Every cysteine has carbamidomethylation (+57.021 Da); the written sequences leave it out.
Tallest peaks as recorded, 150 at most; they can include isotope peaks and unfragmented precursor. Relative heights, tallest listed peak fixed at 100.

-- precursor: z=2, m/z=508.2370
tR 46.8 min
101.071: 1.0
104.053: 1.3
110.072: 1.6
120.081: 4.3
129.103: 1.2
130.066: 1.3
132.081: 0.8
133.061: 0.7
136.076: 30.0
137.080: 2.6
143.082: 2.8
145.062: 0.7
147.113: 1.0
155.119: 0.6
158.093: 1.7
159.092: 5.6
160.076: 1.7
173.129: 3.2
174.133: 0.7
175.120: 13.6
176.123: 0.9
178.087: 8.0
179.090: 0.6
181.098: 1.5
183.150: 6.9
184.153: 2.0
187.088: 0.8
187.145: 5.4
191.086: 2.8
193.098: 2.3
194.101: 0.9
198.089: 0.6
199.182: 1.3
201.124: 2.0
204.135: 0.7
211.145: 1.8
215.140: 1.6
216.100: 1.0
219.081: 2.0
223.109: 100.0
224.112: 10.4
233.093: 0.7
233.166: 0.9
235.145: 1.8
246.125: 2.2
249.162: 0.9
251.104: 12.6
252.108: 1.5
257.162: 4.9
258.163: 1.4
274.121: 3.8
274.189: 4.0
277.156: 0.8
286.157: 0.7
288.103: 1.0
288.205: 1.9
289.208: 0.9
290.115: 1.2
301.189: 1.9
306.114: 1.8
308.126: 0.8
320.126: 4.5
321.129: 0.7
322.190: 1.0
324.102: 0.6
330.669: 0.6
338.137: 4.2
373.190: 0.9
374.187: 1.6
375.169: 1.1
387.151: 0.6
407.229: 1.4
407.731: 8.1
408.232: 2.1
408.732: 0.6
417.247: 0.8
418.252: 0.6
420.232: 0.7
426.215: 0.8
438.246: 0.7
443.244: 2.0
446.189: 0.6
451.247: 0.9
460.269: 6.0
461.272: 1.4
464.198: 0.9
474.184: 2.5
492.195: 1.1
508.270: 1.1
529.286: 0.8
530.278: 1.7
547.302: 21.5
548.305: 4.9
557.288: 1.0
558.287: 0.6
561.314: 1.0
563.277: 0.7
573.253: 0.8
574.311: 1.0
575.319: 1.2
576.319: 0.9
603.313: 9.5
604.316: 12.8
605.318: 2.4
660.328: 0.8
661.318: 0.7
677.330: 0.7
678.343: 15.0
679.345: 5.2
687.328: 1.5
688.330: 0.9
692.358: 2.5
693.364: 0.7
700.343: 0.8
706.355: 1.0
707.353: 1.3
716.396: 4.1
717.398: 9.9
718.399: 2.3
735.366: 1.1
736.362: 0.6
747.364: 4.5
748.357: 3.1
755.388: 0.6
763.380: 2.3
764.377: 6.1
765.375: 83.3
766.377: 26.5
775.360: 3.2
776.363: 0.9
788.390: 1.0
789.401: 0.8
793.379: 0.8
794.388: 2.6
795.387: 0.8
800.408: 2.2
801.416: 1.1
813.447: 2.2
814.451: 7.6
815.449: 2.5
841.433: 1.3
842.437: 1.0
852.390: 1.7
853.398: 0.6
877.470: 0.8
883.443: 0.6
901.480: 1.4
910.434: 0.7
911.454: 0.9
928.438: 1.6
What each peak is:
m/z 104.053: immonium M
m/z 136.076: immonium Y
m/z 137.080: immonium Y isotope
m/z 158.093: y1-NH3
m/z 159.092: immonium W
m/z 175.120: y1
m/z 176.123: y1 isotope
m/z 191.086: internal AM[Oxidation]-CO
m/z 219.081: internal AM[Oxidation]
m/z 223.109: a2
m/z 224.112: a2 isotope
m/z 233.093: b2-H2O
m/z 246.125: internal SW-CO
m/z 251.104: b2
m/z 252.108: b2 isotope
m/z 257.162: y2-NH3
m/z 258.163: internal WV-CO
m/z 274.121: internal SW
m/z 274.189: y2
m/z 286.157: internal WV
m/z 288.103: internal AM[Oxidation]S-H2O
m/z 306.114: internal AM[Oxidation]S
m/z 373.190: internal SWV
m/z 374.187: y6-H2O++
m/z 443.244: y3-NH3
m/z 460.269: y3
m/z 461.272: y3 isotope
m/z 492.195: internal AM[Oxidation]SW
m/z 529.286: y4-H2O
m/z 530.278: y4-NH3
m/z 547.302: y4
m/z 548.305: y4 isotope
m/z 747.364: y6-H2O
m/z 765.375: y6
m/z 766.377: y6 isotope
m/z 910.434: y7-H2O
m/z 928.438: y7
First choice: SYAM[Oxidation]SWVR, firm, 99%
Modified residues: oxidation on M4 | Calculated mass: 1014.4593 Da | Mass error: +0.1 ppm | Share of listed intensity explained: 61% | Backbone bonds with an ion: 6 of 7 | Residues the ladder does not order: A3-M4

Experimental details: Organism: Zalophus californianus. Recorded for this sample: material: plasma, undepleted. The protease here was trypsin. Measured on Orbitrap Fusion Lumos.